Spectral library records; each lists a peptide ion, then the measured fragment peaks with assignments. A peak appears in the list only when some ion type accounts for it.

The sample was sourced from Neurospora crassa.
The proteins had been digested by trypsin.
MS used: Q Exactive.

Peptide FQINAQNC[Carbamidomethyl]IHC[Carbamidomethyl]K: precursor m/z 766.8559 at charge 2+
101.071 3 imm Q
110.072 16 imm H
120.081 100 imm F
129.103 70 y1-H2O
147.113 6 y1
259.108 23 b2-NH3
276.134 82 b2
289.134 12 y2-H2O
307.144 30 y2
372.188 7 b3-NH3
389.219 6 b3
444.202 30 y3
557.282 6 y4
717.325 6 y5
831.355 13 y6
942.384 7 y7-NH3
959.420 6 y7
1030.460 10 y8
1144.498 11 y9
1257.597 10 y10
Probability: 0.99